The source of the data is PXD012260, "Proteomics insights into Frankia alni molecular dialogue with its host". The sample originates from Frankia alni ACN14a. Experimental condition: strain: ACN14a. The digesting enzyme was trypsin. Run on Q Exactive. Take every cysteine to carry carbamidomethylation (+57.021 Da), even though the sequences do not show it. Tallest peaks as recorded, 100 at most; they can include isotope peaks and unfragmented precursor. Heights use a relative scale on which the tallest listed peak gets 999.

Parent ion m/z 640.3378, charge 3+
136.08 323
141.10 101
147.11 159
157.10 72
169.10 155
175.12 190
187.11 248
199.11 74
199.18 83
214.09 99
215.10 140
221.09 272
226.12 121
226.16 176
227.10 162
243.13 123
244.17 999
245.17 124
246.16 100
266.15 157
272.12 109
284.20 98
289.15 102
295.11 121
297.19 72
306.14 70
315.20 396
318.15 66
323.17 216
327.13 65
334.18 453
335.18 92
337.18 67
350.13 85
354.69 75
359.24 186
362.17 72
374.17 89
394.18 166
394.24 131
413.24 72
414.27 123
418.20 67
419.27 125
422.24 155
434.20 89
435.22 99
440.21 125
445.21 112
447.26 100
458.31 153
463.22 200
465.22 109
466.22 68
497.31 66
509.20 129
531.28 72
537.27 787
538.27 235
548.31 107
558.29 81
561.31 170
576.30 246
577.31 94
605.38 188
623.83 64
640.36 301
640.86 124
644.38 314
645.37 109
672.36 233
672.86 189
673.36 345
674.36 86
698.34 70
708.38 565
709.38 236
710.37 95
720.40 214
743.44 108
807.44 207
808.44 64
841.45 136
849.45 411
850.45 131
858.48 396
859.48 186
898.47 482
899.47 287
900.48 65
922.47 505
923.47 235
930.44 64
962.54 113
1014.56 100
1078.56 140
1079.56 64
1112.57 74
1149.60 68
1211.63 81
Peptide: YGLIEPPAGVDVFM(ox)VAPK (confidence 0.99)
Theoretical neutral mass: 1917.9910 Da
Backbone bonds with an ion: 16 of 17
From protein: Ketol-acid reductoisomerase (NADP(+)) (ilvC, Q0RDI8)
Protein's organism: Frankia alni
Residues the ladder does not order: Y1-G2
Annotated peaks: 136.08 [Imm-Y], 141.10 [int PA-CO], 147.11 [y1], 157.10 [int GV], 169.10 [int PA], 187.11 [int VD-CO], 199.11 [int EP-CO], 215.10 [int VD], 221.09 [b2], 226.12 [int PAG], 226.16 [y2-H2O], 227.10 [int EP], 243.13 [int IE], 244.17 [y2], 245.17 [y2 isotope], 266.15 [int PPA], 272.12 [int GVD], 284.20 [int GLI], 295.11 [int FM(ox)], 297.19 [y3-H2O], 315.20 [y3], 318.15 [int M(ox)VA], 323.17 [int PPAG], 334.18 [b3], 335.18 [b3 isotope], 354.69 [y6++], 362.17 [int DVF], 394.18 [int VFM(ox)], 413.24 [int GLIE], 414.27 [y4], 419.27 [a4], 422.24 [int PPAGV], 440.21 [int PAGVD], 447.26 [b4], 465.22 [int FM(ox)VA], 466.22 [int FM(ox)VA isotope], 497.31 [y5-CH4SO], 509.20 [int DVFM(ox)], 537.27 [int PPAGVD], 538.27 [int PPAGVD isotope], 548.31 [a5], 558.29 [b5-H2O], 561.31 [y5], 576.30 [b5], 577.31 [b5 isotope], 623.83 [y12++], 640.36 [y13-CH4SO++], 640.86 [y13-CH4SO++ isotope], 644.38 [y6-CH4SO], 672.36 [y13++], 672.86 [y13++ isotope], 673.36 [b6], 674.36 [b6 isotope], 708.38 [y6], 709.38 [y6 isotope], 807.44 [y7], 808.44 [y7 isotope], 841.45 [b8], 858.48 [y8-CH4SO], 859.48 [y8-CH4SO isotope], 898.47 [b9], 899.47 [b9 isotope], 900.48 [b9 2nd isotope], 922.47 [y8], 923.47 [y8 isotope], 1014.56 [y10-CH4SO], 1078.56 [y10], 1079.56 [y10 isotope], 1112.57 [b11], 1149.60 [y11], 1211.63 [b12]
Probably mixed in: GTPEFPNDTIEDFVIAR, charge 3, m/z 640.98; its peaks: 175.12 [y1], 246.16 [y2], 359.24 [y3], 458.31 [y4], 605.38 [y5], 720.40 [y6], 849.45 [y7]